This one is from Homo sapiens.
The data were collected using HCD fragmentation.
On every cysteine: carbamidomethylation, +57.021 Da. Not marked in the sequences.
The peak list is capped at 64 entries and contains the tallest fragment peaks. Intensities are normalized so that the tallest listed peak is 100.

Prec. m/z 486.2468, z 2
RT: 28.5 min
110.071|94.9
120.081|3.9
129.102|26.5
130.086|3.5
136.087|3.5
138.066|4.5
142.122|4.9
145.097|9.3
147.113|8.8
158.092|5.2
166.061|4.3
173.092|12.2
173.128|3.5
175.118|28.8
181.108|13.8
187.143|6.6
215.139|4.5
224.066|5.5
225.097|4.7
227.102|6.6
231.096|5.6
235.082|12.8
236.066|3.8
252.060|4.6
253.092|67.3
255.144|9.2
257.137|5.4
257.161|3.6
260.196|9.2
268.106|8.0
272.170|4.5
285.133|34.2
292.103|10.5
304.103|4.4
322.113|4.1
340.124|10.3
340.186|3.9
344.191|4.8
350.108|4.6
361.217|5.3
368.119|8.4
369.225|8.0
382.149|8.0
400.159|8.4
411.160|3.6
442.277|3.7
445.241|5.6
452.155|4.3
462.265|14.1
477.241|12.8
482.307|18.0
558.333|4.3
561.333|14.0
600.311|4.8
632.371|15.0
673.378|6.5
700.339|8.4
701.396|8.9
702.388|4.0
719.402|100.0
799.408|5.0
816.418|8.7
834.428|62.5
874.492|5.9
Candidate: HDSAVTSVR
Confidence in the match: very strong, 99%
Chemical formula: C39H66N14O15; Theoretical neutral mass: 970.4832 Da; Bonds covered: 7 of 8; Residues whose order the peaks leave open: S7-V8
Fragment annotation: 175.118 [y1+], 361.217 [y3+], 462.265 [y4+], 561.333 [y5+], 632.371 [y6+], 719.402 [y7+], 834.428 [y8+], 253.092 [b2+], 340.124 [b3+], 411.160 [b4+], 158.092 [y1-NH3+], 257.161 [y2-NH3+], 344.191 [y3-NH3+], 445.241 [y4-NH3+], 701.396 [y7-H2O+], 816.418 [y8-H2O+], 235.082 [b2-H2O+], 322.113 [b3-H2O+], 225.097 [a2+], 477.241 [parent-H2O++], 110.071 [imm. H]